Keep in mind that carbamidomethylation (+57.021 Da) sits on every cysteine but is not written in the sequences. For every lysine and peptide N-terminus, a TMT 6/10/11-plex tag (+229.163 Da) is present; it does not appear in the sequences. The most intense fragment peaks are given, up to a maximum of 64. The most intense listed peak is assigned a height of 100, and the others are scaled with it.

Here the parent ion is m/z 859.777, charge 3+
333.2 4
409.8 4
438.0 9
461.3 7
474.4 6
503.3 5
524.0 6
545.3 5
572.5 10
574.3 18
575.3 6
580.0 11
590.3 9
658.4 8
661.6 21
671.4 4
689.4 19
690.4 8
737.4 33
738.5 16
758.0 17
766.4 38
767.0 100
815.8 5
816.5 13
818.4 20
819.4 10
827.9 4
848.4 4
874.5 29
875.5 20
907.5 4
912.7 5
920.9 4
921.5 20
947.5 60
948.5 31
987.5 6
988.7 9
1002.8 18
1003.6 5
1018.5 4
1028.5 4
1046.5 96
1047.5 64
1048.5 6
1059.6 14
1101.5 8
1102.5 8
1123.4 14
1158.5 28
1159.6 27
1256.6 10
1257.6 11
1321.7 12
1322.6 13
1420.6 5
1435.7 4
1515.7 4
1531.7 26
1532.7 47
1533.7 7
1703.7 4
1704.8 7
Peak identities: 333.2 y3; 409.8 b6++; 438.0 y7++; 461.3 y4; 503.3 b3; 572.5 b9++; 574.3 y5; 575.3 y5 M+1; 580.0 y10++; 590.3 b4; 661.6 y11++; 671.4 b5-H2O; 689.4 b5; 690.4 b5 M+1; 737.4 y6; 738.5 y6 M+1; 766.4 y13++; 815.8 y14++; 818.4 b6; 819.4 b6 M+1; 874.5 y7; 875.5 y7 M+1; 920.9 b15++; 947.5 b7; 948.5 b7 M+1; 987.5 y8; 1002.8 b16++; 1018.5 a8; 1028.5 b8-H2O; 1046.5 b8; 1047.5 b8 M+1; 1101.5 y9; 1102.5 y19++; 1123.4 b18++; 1158.5 y10; 1256.6 b10; 1321.7 y11; 1531.7 y13; 1703.7 b14
Best match: SGESVEEVPLYGNLHYLQTGR
P(correct): 99%
Alternatives: nothing close
Modifications: only the fixed ones; Chemical formula: C111[13C]4H178N29[15N]O37; Calculated monoisotopic mass: 2576.3074 Da; Explained intensity: 67%; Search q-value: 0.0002; Protein match: Signaling threshold-regulating transmembrane adapter 1 (SIT1, Q9Y3P8); Protein positions: 80-100; Protein's organism: Homo sapiens; Order not fixed by the main ion series: S1-G2, T19-R21

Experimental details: The sample originates from Homo sapiens. Recorded for this sample: run type: fraction series; strain: Jurkat; material: cells; health: T-cell acute lymphoblastic leukemia cell line; time: 4 hours; tmt channels: vehicle (DMSO) x3, ALV1 1 µM, ALV2 1 µM; fraction: 4. Digest: trypsin. The mass spectrometer used was Orbitrap Fusion Lumos, with CID as the fragmentation method. The fragment scans are low resolution (about ±0.5 m/z).